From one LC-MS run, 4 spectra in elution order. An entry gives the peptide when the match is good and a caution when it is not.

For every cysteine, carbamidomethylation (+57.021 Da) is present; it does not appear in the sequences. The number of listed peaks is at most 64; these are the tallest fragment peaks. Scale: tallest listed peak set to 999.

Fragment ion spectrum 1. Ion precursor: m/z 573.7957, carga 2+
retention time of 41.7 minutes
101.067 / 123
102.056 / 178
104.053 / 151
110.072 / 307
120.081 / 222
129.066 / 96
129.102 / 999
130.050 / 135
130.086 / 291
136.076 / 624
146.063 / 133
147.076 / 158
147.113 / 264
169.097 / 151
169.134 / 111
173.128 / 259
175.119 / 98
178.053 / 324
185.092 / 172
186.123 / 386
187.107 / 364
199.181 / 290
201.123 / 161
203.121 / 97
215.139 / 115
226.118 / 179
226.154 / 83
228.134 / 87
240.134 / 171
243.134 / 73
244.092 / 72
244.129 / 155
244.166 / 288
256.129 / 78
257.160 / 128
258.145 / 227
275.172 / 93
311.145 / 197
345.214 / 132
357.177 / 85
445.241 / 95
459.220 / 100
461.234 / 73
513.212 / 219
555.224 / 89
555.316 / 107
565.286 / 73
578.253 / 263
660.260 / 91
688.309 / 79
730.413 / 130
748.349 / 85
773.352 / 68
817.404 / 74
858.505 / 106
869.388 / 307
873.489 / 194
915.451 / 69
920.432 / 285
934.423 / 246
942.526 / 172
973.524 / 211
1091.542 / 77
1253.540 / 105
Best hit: (ac)-MDKNELVQK - 99%
Marked peaks:
101.067 / 123 = n/a
102.056 / 178 = imm(E)
104.053 / 151 = imm(M)
110.072 / 307 = n/a
120.081 / 222 = n/a
129.066 / 96 = n/a
129.102 / 999 = y1-H2O
130.050 / 135 = n/a
130.086 / 291 = y1-NH3
136.076 / 624 = n/a
146.063 / 133 = a1
147.076 / 158 = n/a
147.113 / 264 = y1
169.097 / 151 = n/a
169.134 / 111 = n/a
173.128 / 259 = n/a
175.119 / 98 = n/a
178.053 / 324 = n/a
185.092 / 172 = n/a
186.123 / 386 = n/a
187.107 / 364 = n/a
199.181 / 290 = n/a
201.123 / 161 = n/a
203.121 / 97 = n/a
215.139 / 115 = n/a
226.118 / 179 = n/a
226.154 / 83 = n/a
228.134 / 87 = n/a
240.134 / 171 = n/a
243.134 / 73 = n/a
244.092 / 72 = n/a
244.129 / 155 = n/a
244.166 / 288 = y4++
256.129 / 78 = n/a
257.160 / 128 = y2-H2O
258.145 / 227 = y2-NH3
275.172 / 93 = y2
311.145 / 197 = n/a
345.214 / 132 = n/a
357.177 / 85 = int. NEL
445.241 / 95 = n/a
459.220 / 100 = n/a
461.234 / 73 = n/a
513.212 / 219 = b4-H2O
555.224 / 89 = n/a
555.316 / 107 = n/a
565.286 / 73 = parent-NH3++
578.253 / 263 = n/a
660.260 / 91 = b5
688.309 / 79 = n/a
730.413 / 130 = y6
748.349 / 85 = n/a
773.352 / 68 = b6
817.404 / 74 = n/a
858.505 / 106 = y7
869.388 / 307 = n/a
873.489 / 194 = n/a
915.451 / 69 = n/a
920.432 / 285 = n/a
934.423 / 246 = n/a
942.526 / 172 = n/a
973.524 / 211 = y8
1091.542 / 77 = n/a
1253.540 / 105 = n/a

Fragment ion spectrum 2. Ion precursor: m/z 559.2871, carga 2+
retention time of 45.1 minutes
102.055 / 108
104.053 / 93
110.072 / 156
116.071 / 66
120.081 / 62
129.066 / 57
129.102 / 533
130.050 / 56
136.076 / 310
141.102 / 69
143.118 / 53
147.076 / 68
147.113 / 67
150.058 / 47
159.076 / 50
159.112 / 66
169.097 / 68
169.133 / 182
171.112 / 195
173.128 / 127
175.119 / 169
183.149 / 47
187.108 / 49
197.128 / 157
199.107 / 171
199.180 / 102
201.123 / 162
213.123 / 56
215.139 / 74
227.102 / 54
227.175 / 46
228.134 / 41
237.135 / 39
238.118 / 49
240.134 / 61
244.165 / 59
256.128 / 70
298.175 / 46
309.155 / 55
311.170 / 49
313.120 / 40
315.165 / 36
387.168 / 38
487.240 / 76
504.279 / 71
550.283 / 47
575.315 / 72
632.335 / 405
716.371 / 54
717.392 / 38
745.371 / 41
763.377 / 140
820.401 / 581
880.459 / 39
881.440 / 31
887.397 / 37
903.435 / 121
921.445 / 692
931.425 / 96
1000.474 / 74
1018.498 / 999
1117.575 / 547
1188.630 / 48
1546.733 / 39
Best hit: VPTGMGASLER - 99%
Marked peaks:
102.055 / 108 = imm(E)
104.053 / 93 = imm(M)
110.072 / 156 = n/a
116.071 / 66 = n/a
120.081 / 62 = n/a
129.066 / 57 = int. GA
129.102 / 533 = n/a
130.050 / 56 = n/a
136.076 / 310 = n/a
141.102 / 69 = n/a
143.118 / 53 = n/a
147.076 / 68 = n/a
147.113 / 67 = n/a
150.058 / 47 = n/a
159.076 / 50 = int. TG
159.112 / 66 = n/a
169.097 / 68 = n/a
169.133 / 182 = a2
171.112 / 195 = int. PT-CO
173.128 / 127 = int. SL-CO
175.119 / 169 = y1
183.149 / 47 = n/a
187.108 / 49 = n/a
197.128 / 157 = b2
199.107 / 171 = int. PT
199.180 / 102 = n/a
201.123 / 162 = int. SL
213.123 / 56 = n/a
215.139 / 74 = n/a
227.102 / 54 = n/a
227.175 / 46 = n/a
228.134 / 41 = n/a
237.135 / 39 = n/a
238.118 / 49 = int. PTG-H2O
240.134 / 61 = n/a
244.165 / 59 = n/a
256.128 / 70 = int. PTG
298.175 / 46 = b3
309.155 / 55 = n/a
311.170 / 49 = n/a
313.120 / 40 = n/a
315.165 / 36 = n/a
387.168 / 38 = int. PTGM
487.240 / 76 = n/a
504.279 / 71 = y4
550.283 / 47 = parent-H2O++
575.315 / 72 = y5
632.335 / 405 = y6
716.371 / 54 = n/a
717.392 / 38 = n/a
745.371 / 41 = y7-H2O
763.377 / 140 = y7
820.401 / 581 = y8
880.459 / 39 = n/a
881.440 / 31 = n/a
887.397 / 37 = n/a
903.435 / 121 = y9-H2O
921.445 / 692 = y9
931.425 / 96 = n/a
1000.474 / 74 = n/a
1018.498 / 999 = y10
1117.575 / 547 = n/a
1188.630 / 48 = n/a
1546.733 / 39 = n/a

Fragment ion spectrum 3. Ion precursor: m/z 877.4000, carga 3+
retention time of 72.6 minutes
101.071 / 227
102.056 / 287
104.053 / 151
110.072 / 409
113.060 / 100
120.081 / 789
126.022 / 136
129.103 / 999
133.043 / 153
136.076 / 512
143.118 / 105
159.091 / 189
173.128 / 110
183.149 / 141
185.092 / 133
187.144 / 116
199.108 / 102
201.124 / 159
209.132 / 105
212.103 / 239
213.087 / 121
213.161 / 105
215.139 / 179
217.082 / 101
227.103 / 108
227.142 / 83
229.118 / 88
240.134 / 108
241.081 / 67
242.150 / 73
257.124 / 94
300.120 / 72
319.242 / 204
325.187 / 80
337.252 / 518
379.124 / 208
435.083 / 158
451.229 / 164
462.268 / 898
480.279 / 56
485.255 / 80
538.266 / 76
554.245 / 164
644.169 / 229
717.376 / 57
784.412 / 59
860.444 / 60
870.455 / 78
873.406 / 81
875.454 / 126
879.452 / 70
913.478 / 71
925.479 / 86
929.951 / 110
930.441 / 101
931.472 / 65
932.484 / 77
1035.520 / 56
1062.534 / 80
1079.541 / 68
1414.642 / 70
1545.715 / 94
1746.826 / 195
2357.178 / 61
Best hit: no reliable match

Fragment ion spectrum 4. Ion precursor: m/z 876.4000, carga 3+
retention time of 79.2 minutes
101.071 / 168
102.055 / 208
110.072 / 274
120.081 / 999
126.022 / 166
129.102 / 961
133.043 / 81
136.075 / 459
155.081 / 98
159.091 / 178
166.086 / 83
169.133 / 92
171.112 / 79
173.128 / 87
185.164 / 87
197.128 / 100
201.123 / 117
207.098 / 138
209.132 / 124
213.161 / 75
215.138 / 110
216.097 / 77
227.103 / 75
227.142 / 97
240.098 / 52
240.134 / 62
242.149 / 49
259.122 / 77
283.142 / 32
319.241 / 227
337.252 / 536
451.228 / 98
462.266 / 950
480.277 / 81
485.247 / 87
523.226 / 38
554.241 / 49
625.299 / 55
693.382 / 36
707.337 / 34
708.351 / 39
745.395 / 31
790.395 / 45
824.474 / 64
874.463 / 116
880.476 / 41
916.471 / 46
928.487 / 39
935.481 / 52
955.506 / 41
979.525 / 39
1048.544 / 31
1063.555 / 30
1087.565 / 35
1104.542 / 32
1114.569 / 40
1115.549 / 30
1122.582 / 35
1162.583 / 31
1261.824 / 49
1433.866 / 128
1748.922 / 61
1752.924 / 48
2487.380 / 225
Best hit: unassigned

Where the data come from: Species of origin: Mus musculus. Undigested sample; no protease applied. Spectrometer: Q Exactive.